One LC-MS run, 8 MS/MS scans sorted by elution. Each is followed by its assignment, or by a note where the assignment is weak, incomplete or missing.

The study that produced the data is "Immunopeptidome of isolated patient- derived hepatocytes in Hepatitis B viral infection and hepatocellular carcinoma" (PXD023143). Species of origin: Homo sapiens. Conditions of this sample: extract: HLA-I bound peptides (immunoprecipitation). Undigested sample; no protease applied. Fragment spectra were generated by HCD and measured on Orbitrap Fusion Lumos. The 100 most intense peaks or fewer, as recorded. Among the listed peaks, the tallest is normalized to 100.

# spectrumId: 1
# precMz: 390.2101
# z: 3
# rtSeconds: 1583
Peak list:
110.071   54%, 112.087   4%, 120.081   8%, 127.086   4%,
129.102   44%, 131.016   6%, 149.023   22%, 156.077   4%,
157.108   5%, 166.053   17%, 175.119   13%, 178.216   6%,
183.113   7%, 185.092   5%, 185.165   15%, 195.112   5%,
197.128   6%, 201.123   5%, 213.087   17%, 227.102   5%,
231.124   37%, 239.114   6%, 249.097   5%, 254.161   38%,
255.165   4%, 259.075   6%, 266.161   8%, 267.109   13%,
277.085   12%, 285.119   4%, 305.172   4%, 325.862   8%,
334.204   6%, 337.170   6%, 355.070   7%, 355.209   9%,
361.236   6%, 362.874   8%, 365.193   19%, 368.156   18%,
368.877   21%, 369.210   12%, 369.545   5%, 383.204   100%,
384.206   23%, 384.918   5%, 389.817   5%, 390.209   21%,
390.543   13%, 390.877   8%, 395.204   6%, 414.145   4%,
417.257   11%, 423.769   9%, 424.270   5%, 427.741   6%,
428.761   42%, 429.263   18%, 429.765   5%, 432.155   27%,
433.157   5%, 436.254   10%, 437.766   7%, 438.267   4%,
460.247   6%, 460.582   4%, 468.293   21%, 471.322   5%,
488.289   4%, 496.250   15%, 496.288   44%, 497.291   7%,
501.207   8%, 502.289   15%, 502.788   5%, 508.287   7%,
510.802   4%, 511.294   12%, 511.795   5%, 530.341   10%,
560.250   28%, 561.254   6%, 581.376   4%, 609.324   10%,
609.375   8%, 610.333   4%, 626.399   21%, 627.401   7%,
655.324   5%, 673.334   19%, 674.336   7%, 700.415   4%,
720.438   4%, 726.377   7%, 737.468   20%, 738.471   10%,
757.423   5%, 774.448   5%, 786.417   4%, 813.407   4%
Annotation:
- 166.05: y1 +M(ox)
- 432.16: y3 +HE
- 560.25: y4 +K
- 673.33: y5 +L
- 337.17: y5^2
- 786.42: y6 +I
- 254.16: b2 +RP
- 383.20: b3 +E
- 496.29: b4 +I
- 609.38: b5 +L
- 737.47: b6 +K
- 437.77: b7^2 +H
- 502.29: b8^2 +E
- 277.09: y2-H2O
- 368.16: y3-CH4SO
- 414.15: y3-H2O
- 496.25: y4-CH4SO
- 655.32: y5-H2O
- 305.17: y5-CH4SO^2
- 365.19: b3-H2O
- 720.44: b6-NH3
- 428.76: b7-H2O^2
- 355.21: a3
- 468.29: a4
- 581.38: a5
- 368.88: precursor-CH4SO^3
- 390.21: precursor^3
- 227.10: internal-PE
- 239.11: internal-HE-CO
- 249.10: internal-HE-H2O
- 266.16: internal-KH
- 267.11: internal-HE
- 395.20: internal-KHE
- 508.29: internal-LKHE
- 110.07: Imm-H
- 112.09: Imm-R-NH3
- 255.17: b2 M+1
- 369.21: precursor-CH4SO^3 M+1
- 369.55: precursor-CH4SO^3 M+2
- 384.21: b3 M+1
- 390.54: precursor^3 M+1
- 390.88: precursor^3 M+2
- 429.26: b7-H2O^2 M+1
- 429.77: b7-H2O^2 M+2
- 433.16: y3 M+1
- 438.27: b7^2 M+1
- 497.29: b4 M+1
- 502.79: b8^2 M+1
- 561.25: y4 M+1
- 674.34: y5 M+1
- 738.47: b6 M+1
Sequence: RPEILKHEM(ox), probability 0.99

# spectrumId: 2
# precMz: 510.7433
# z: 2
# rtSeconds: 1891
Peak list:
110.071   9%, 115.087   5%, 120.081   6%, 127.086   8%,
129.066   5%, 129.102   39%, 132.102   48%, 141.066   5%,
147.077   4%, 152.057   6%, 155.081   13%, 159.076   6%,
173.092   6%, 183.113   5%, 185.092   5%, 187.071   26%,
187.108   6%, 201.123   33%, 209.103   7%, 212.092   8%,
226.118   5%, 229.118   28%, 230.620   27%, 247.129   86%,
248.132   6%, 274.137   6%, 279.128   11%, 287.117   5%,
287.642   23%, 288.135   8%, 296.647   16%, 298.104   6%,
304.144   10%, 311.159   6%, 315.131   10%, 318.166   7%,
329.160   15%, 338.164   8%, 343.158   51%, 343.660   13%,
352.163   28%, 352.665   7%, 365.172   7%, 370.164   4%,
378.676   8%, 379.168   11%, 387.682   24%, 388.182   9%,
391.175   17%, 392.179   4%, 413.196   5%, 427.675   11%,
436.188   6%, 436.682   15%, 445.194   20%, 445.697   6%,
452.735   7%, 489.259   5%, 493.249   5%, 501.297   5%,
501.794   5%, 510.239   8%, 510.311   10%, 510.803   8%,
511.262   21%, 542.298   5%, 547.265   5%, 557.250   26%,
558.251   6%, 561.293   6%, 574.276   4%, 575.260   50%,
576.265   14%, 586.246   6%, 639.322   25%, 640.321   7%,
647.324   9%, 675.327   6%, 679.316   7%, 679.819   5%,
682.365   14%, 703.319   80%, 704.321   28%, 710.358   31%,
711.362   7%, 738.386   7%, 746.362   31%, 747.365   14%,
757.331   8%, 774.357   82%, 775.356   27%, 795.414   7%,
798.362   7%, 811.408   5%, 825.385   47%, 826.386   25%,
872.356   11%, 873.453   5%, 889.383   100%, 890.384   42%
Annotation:
- 132.10: y1 +I
- 247.13: y2 +D
- 318.17: y3 +A
- 304.14: b2 +M(ox)R
- 391.18: b3 +S
- 575.26: b5 +PS
- 288.14: b5^2
- 703.32: b6 +Q
- 352.16: b6^2
- 774.36: b7 +A
- 387.68: b7^2
- 889.38: b8 +D
- 445.19: b8^2
- 229.12: y2-H2O
- 287.12: b2-NH3
- 511.26: b5-CH4SO
- 557.25: b5-H2O
- 279.13: b5-H2O^2
- 639.32: b6-CH4SO
- 343.16: b6-H2O^2
- 710.36: b7-CH4SO
- 757.33: b7-NH3
- 378.68: b7-H2O^2
- 379.17: b7-NH3^2
- 825.39: b8-CH4SO
- 872.36: b8-NH3
- 436.19: b8-H2O^2
- 436.68: b8-NH3^2
- 547.27: a5
- 675.33: a6
- 746.36: a7
- 159.08: internal-AD-CO
- 185.09: internal-SP
- 187.07: internal-AD
- 315.13: internal-QAD
- 248.13: y2 M+1
- 343.66: b6-H2O^2 M+1
- 352.67: b6^2 M+1
- 388.18: b7^2 M+1
- 392.18: b3 M+1
- 445.70: b8^2 M+1
- 558.25: b5-H2O M+1
- 576.27: b5 M+1
- 640.32: b6-CH4SO M+1
- 704.32: b6 M+1
- 711.36: b7-CH4SO M+1
- 747.37: a7 M+1
- 775.36: b7 M+1
- 826.39: b8-CH4SO M+1
- 890.38: b8 M+1
Sequence: M(ox)RSPSQADI, probability 0.99

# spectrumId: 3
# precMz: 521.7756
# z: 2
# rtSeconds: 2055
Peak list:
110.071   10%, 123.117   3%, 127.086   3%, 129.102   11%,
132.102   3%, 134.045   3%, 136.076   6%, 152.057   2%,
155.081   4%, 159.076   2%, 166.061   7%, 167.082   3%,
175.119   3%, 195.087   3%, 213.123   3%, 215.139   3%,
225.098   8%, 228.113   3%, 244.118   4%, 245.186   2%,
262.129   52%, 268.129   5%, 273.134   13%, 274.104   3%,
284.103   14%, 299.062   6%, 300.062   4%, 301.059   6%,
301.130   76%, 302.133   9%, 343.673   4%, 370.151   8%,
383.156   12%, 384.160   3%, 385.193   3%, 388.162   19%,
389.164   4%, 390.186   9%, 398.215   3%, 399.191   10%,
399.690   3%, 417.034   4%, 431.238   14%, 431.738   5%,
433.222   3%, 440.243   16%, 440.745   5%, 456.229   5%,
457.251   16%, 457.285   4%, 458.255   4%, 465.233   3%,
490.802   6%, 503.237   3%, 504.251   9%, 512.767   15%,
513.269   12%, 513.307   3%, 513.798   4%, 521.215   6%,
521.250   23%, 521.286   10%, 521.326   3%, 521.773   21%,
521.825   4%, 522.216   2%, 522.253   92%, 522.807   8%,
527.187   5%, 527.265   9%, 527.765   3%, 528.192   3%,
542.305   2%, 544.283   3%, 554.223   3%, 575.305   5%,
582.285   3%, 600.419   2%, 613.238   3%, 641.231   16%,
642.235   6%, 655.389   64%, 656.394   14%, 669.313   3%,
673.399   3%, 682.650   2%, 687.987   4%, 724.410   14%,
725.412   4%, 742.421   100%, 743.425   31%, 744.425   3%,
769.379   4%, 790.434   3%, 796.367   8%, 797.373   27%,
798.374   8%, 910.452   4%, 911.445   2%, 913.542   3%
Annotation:
- 132.10: y1 +L
- 655.39: y6
- 742.42: y7 +S
- 440.24: y8^2 +H
- 301.13: b2 +YH
- 388.16: b3 +S
- 456.23: b8^2
- 724.41: y7-H2O
- 431.24: y8-H2O^2
- 370.15: b3-H2O
- 273.13: a2
- 512.77: precursor-H2O^2
- 521.77: precursor^2
- 127.09: internal-PG-CO
- 155.08: internal-PG
- 225.10: internal-HS
- 398.22: internal-SPGR
- 110.07: Imm-H
- 136.08: Imm-Y
- 302.13: b2 M+1
- 389.16: b3 M+1
- 431.74: y8-H2O^2 M+1
- 440.75: y8^2 M+1
- 513.27: precursor-H2O^2 M+1
- 656.39: y6 M+1
- 725.41: y7-H2O M+1
- 743.43: y7 M+1
- 744.43: y7 M+2
Sequence: YHSPGRNVL, probability 0.99

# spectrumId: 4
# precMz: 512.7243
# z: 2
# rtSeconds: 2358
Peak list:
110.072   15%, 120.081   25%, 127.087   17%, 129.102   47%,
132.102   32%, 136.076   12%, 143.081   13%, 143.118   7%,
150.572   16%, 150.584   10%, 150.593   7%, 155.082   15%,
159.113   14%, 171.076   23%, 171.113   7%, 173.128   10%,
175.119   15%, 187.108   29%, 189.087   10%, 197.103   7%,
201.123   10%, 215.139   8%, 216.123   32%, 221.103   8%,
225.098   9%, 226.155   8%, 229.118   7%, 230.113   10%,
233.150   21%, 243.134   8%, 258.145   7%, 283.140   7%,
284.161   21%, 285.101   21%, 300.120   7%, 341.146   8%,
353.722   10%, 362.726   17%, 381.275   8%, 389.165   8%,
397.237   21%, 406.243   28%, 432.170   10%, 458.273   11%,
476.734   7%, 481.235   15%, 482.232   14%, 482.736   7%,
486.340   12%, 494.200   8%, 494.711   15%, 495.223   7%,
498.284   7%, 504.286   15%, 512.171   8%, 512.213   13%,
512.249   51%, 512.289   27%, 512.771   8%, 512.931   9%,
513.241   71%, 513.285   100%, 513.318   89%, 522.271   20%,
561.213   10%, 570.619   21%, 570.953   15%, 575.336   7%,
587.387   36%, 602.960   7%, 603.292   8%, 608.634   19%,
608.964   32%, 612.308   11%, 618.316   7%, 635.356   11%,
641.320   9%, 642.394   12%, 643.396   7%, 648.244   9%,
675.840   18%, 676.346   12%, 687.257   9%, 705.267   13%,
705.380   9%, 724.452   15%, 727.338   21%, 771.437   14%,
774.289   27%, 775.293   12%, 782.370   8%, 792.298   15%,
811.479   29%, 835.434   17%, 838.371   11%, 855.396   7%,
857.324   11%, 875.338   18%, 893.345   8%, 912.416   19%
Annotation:
- 132.10: y1 +L
- 233.15: y2 +T
- 285.10: b2 +M(ox)H
- 432.17: b3 +F
- 561.21: b4 +E
- 648.24: b5 +S
- 705.27: b6 +G
- 792.30: b7 +S
- 893.35: b8 +T
- 215.14: y2-H2O
- 221.10: b2-CH4SO
- 687.26: b6-H2O
- 774.29: b7-H2O
- 875.34: b8-H2O
- 110.07: Imm-H
- 120.08: Imm-F
- 775.29: b7-H2O M+1
Sequence: M(ox)HFESGSTL, probability 0.99

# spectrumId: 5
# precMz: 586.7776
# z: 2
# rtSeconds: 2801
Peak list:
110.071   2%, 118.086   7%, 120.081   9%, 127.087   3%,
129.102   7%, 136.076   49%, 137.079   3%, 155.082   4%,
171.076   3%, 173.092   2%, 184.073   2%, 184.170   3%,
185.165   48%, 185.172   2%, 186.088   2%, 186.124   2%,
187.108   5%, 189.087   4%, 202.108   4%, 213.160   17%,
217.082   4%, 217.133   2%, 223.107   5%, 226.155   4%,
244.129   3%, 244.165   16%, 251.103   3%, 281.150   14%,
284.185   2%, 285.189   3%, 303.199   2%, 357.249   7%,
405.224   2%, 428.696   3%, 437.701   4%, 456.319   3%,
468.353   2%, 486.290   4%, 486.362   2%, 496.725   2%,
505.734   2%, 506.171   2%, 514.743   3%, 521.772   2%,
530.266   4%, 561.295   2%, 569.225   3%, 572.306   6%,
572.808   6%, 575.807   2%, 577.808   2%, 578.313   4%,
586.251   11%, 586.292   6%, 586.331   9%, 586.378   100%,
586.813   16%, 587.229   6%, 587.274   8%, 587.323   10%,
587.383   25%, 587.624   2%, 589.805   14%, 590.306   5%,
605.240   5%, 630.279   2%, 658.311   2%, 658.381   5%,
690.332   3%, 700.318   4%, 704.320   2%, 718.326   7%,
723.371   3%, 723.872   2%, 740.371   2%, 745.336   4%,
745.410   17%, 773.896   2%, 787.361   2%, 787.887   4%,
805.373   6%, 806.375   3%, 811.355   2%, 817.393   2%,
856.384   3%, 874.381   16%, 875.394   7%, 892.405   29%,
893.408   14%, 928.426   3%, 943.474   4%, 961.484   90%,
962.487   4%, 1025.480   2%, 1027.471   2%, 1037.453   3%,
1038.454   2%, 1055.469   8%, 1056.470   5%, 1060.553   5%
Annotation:
- 118.09: y1 +V
- 281.15: y2 +Y
- 928.43: y8
- 1025.48: y9 +P
- 704.32: b6
- 805.37: b7 +T
- 892.41: b8 +S
- 1055.47: b9 +Y
- 787.36: b7-H2O
- 437.70: b8-H2O^2
- 1037.45: b9-H2O
- 217.13: a2
- 1027.47: a9
- 120.08: Imm-F
- 136.08: Imm-Y
- 137.08: Imm-Y M+1
- 806.38: b7 M+1
- 893.41: b8 M+1
- 1038.45: b9-H2O M+1
- 1056.47: b9 M+1
Sequence: FPKESDTSYV, probability 0.99

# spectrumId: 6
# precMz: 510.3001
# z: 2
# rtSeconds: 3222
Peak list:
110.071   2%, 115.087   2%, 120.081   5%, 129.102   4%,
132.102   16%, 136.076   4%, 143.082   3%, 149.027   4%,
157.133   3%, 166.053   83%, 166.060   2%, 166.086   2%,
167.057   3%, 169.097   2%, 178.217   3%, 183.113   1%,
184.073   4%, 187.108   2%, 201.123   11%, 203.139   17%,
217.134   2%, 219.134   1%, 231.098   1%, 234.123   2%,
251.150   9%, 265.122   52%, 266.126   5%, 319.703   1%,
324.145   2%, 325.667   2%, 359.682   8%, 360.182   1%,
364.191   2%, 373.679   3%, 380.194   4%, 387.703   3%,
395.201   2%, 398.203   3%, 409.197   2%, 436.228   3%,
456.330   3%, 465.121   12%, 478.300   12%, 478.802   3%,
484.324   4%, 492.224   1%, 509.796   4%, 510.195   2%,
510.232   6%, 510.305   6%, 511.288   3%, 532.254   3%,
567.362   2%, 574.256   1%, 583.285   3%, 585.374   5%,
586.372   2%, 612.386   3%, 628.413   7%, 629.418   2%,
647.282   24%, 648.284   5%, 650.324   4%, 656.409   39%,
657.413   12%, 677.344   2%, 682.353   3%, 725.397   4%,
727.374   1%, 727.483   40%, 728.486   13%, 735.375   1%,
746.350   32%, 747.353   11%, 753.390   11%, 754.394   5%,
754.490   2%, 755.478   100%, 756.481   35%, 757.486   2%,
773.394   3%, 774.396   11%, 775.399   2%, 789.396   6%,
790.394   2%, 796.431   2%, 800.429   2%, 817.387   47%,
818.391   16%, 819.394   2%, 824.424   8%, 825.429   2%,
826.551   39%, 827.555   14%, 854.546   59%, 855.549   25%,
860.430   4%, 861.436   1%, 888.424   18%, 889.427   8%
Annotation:
- 166.05: y1 +M(ox)
- 265.12: y2 +V
- 364.19: y3 +V
- 484.32: b4
- 585.37: b5 +T
- 656.41: b6 +A
- 755.48: b7 +V
- 854.55: b8 +V
- 201.12: y2-CH4SO
- 567.36: b5-H2O
- 319.70: b6-H2O^2
- 456.33: a4
- 628.41: a6
- 727.48: a7
- 826.55: a8
- 478.30: precursor-CH4SO^2
- 167.06: y1 M+1
- 266.13: y2 M+1
- 478.80: precursor-CH4SO^2 M+1
- 629.42: a6 M+1
- 657.41: b6 M+1
- 728.49: a7 M+1
- 756.48: b7 M+1
- 757.49: b7 M+2
- 827.56: a8 M+1
- 855.55: b8 M+1
Sequence: TRLITAVVM(ox), probability 0.99

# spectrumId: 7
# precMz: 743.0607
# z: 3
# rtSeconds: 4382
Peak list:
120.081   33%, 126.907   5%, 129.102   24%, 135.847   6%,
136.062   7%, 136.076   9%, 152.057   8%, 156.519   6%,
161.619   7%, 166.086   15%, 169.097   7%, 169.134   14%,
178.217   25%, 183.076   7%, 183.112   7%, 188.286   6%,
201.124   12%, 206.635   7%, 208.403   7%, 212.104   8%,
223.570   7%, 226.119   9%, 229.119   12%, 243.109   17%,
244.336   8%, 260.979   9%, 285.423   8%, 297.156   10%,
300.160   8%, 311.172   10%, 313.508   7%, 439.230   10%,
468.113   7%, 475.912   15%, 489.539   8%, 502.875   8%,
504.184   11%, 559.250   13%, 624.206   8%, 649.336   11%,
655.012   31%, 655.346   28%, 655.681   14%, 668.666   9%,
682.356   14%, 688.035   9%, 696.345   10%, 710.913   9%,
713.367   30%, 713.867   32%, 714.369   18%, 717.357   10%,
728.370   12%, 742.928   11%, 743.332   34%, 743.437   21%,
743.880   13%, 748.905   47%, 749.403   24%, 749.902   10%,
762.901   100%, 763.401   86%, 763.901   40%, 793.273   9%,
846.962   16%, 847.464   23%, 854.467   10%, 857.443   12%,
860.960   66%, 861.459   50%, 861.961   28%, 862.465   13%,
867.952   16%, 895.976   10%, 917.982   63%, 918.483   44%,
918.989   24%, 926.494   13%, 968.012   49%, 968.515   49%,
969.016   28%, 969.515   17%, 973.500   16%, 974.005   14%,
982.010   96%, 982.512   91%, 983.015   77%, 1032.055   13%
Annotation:
- 166.09: y1 +F
- 229.12: b2 +LD
- 649.34: b10^2
- 713.37: b11^2 +Q
- 762.90: b12^2 +V
- 860.96: b14^2 +PV
- 917.98: b15^2 +N
- 982.01: b16^2 +Q
- 973.50: b16-NH3^2
- 201.12: a2
- 311.17: internal-PVN
- 439.23: internal-PVNQ
- 120.08: Imm-F
- 713.87: b11^2 M+1
- 714.37: b11^2 M+2
- 763.40: b12^2 M+1
- 763.90: b12^2 M+2
- 861.46: b14^2 M+1
- 861.96: b14^2 M+2
- 862.47: b14^2 M+3
- 918.48: b15^2 M+1
- 918.99: b15^2 M+2
- 974.01: b16-NH3^2 M+1
- 982.51: b16^2 M+1
- 983.02: b16^2 M+2
Sequence: LDWARERLEQQVPVNQVF, probability 0.90

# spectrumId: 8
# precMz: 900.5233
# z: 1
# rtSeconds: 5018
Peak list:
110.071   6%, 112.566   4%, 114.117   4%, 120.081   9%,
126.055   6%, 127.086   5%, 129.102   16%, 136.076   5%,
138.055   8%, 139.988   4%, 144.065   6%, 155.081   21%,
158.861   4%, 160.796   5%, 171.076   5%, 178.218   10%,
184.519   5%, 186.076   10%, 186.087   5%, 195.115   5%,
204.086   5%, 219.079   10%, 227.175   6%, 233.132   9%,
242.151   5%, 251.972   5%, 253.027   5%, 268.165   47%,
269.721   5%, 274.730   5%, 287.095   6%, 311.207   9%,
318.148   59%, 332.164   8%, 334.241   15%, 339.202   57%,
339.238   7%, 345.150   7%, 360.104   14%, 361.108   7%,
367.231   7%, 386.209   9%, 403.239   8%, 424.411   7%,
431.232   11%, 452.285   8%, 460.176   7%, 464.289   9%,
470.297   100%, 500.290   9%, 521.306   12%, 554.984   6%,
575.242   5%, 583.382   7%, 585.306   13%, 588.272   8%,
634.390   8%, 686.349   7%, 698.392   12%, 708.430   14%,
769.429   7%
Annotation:
- 470.30: y5
- 583.38: y6 +L
- 318.15: b3 +LM(ox)G
- 431.23: b4 +L
- 698.39: b7 +LPG
- 242.15: y3-H2O
- 339.20: y4-H2O
- 367.23: b4-CH4SO
- 634.39: b7-CH4SO
- 233.13: a2
- 403.24: a4
- 268.17: internal-LPG
Sequence: LM(ox)GLLPGLA, probability 0.75